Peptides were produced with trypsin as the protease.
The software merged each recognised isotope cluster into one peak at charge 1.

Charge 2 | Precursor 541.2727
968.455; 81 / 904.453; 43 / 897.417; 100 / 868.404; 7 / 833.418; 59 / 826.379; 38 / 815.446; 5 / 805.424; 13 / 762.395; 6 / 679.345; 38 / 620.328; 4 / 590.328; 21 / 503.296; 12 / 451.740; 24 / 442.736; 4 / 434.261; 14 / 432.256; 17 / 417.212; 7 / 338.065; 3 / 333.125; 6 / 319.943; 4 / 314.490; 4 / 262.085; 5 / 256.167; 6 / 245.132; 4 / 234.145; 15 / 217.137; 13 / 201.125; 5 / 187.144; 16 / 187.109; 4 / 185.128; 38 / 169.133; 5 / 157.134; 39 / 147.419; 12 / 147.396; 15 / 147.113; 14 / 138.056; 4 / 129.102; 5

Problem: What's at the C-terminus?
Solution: It is lysine (K).

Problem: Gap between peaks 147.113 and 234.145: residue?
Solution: Spacing 87.032 -> serine (S), residue mass 87.032.

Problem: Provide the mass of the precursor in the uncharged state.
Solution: The expression (m/z − 1.00728) × 2 evaluates to 1080.531 Da.

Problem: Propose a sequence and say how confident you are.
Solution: {"IAAM(ox)NMSLSK": "highly likely, 95%"}

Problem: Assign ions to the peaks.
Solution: 147.11 y1, 234.15 y2, 434.26 y4, 679.35 y6, 826.38 y7, 897.42 y8, 968.46 y9, 185.13 b2, 256.17 b3, 129.10 y1-H2O, 833.42 y8-CH4SO, 904.45 y9-CH4SO, 157.13 a2, 201.13 SL internal, 262.09 M(ox)N internal, 333.13 AM(ox)N internal

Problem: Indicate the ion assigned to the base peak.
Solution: The ion at m/z 897.417 is y8, corresponding to the last 8 residues (AMNMSLSK), charge 1+.